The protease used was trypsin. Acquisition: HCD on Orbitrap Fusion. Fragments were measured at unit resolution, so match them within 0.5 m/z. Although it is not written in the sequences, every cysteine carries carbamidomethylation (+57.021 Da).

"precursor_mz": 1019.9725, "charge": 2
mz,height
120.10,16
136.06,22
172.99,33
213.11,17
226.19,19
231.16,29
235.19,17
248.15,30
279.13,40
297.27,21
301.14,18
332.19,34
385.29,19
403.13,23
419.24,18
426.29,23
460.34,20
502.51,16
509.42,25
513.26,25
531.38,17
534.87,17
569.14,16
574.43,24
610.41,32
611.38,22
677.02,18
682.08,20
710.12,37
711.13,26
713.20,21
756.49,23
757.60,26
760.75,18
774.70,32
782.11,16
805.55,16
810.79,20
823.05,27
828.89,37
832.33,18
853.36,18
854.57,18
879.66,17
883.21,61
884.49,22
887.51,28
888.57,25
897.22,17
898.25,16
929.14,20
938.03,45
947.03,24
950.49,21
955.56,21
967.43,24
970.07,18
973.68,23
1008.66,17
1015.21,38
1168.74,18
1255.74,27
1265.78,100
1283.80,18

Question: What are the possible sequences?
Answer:
#1 YDFSAEAPRVEPQATETAG (prob. 99%)

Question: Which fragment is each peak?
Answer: Imm-F at 120.10, y3 at 248.15, b2 at 279.13, b3 at 426.29, y5-H2O at 460.34, b4 at 513.26, y6-H2O at 531.38, b12^2 at 682.08, b6 at 713.20, a7 or y8-H2O at 756.49, y8 at 774.70, a8 at 853.36, y12 at 1255.74, b11 at 1265.78